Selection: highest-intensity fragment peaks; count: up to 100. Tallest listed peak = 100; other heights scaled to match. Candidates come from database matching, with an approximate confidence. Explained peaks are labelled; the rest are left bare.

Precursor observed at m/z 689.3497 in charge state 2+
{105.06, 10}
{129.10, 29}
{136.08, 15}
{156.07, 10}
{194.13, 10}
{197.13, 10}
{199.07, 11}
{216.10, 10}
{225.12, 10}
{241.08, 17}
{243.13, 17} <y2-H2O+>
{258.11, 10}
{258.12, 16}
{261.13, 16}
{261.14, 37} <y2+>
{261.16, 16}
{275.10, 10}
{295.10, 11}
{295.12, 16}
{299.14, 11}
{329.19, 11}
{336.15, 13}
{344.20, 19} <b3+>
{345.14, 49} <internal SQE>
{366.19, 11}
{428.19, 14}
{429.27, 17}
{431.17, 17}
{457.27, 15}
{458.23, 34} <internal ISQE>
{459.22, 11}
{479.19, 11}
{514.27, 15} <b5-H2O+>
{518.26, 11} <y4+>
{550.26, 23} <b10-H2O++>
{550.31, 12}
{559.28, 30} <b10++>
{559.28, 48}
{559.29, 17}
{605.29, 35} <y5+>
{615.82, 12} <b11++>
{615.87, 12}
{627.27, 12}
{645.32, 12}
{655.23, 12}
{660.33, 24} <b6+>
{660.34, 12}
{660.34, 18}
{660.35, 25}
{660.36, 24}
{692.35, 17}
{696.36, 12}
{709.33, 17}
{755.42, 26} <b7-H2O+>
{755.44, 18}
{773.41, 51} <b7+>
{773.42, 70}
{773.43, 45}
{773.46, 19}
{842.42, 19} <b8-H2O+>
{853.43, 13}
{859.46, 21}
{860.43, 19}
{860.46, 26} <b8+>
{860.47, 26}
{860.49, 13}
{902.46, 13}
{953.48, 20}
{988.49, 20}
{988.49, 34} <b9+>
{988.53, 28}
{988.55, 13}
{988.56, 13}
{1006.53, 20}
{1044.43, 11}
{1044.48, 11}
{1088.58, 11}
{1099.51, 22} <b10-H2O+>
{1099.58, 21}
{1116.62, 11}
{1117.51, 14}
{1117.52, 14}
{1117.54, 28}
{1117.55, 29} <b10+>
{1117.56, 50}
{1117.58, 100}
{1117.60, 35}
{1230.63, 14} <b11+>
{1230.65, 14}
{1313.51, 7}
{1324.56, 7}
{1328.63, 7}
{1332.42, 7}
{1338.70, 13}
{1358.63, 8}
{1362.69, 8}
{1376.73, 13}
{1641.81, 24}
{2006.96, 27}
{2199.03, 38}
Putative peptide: KSQSTQISQELE
ID confidence: 0.99
Could also be: n/a
PTMs: none
Chemical formula: C56H96N16O24
Monoisotopic mass: 1376.6783 Da
Error: +4.7 ppm
Explained intensity: 27%
Bond coverage: 7 of 11
Protein's organism: Homo sapiens
Precursor neutral mass: 1376.685 Da
Order taken from the database: K1-Q3, S4-Q6

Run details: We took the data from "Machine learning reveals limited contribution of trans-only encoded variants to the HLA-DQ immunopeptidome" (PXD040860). This sample is of Homo sapiens origin. The peptides were analyzed without enzymatic digestion. For these measurements the instrument was TripleTOF 5600.